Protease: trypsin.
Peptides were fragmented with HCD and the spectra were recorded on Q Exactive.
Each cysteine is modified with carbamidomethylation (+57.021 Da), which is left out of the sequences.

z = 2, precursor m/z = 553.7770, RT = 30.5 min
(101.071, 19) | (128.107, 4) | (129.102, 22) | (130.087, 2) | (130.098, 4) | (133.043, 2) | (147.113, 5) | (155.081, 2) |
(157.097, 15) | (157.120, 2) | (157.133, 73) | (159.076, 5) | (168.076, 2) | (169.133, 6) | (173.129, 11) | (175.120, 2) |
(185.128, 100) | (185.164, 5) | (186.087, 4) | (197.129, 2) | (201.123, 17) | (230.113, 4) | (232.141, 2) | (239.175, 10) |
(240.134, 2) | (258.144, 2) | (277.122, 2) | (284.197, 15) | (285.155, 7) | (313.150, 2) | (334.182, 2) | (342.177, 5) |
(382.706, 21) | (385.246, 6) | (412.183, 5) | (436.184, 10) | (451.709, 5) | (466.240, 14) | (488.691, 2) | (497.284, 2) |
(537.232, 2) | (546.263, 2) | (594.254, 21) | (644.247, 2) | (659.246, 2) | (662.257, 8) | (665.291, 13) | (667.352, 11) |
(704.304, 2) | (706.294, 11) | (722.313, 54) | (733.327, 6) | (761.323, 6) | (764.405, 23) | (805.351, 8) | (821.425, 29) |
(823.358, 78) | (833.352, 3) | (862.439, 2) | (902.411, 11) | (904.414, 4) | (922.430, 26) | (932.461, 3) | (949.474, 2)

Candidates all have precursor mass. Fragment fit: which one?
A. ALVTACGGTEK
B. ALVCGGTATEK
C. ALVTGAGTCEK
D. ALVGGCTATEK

The answer is ALVTGAGTCEK, option C. Matched b and y ions: 8 for A, 6 for B, 12 for C and 6 for D.

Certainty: near certain
Marked peaks: 147.113 [y1] | 436.184 [y3] | 537.232 [y4] | 594.254 [y5] | 665.291 [y6] | 722.313 [y7] | 823.358 [y8] | 412.183 [y8^2] | 922.430 [y9] | 185.128 [b2] | 284.197 [b3] | 385.246 [b4] | 129.102 [y1-H2O] | 130.087 [y1-NH3] | 258.144 [y2-H2O] | 704.304 [y7-H2O] | 805.351 [y8-H2O] | 904.414 [y9-H2O] | 157.133 [a2] | 159.076 [TG internal] | 173.129 [VT-CO internal] | 186.087 [GAG internal] | 201.123 [VT internal] | 230.113 [TGA internal] | 133.043 [immonium C(cam)]